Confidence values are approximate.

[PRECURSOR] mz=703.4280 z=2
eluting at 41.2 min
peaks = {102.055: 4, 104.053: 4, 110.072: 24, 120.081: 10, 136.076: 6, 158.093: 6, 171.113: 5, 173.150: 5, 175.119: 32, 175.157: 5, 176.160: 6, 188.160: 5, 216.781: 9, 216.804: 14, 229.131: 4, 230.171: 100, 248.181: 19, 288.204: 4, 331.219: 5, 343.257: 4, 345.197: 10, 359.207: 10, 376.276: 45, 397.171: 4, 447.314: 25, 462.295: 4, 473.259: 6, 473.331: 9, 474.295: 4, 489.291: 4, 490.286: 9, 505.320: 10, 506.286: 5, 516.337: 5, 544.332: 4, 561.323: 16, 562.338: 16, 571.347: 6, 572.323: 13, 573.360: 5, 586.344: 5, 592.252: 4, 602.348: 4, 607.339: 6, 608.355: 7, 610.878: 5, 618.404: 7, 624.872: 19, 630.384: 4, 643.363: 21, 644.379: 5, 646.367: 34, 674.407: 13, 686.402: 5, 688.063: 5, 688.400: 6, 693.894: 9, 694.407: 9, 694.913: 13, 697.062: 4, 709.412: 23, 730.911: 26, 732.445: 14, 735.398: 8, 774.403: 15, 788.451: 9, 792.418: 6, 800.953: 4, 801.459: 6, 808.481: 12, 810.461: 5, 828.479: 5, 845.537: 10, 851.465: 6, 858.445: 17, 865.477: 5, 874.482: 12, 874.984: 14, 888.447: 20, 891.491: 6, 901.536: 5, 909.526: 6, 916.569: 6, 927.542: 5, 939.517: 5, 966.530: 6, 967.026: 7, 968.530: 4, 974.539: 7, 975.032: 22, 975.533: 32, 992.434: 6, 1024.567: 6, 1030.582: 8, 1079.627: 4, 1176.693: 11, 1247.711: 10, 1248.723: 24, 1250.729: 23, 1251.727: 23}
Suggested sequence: (tmt)-PYALNLEK(tmt), probability 0.99
Chemical formula: C60[13C]8H110N12[15N]2O17; Calculated monoisotopic mass: 1404.8382 Da; Share of listed intensity explained: 26%; Cleavages seen: 7 of 7; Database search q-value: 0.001; Residues the ladder does not order: none
Peaks accounted for:
376.276	y1
505.320	y2
618.404	y3
732.445	y4
845.537	y5
916.569	y6
1079.627	y7
490.286	b2
561.323	b3
674.407	b4
788.451	b5
901.536	b6
1030.582	b7
462.295	a2
694.913	precursor-NH3++
102.055	imm. E
136.076	imm. Y
230.171	whole tag

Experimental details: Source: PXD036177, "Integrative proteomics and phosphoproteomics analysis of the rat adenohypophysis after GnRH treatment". The sample is from Rattus norvegicus. Experimental condition: material: adenohypophysis; multiplexed conditions: negative control and GnRH (gonadorelin) treated. The enzyme used for digestion was trypsin. MS instrument: Q Exactive HF | fragmentation: HCD.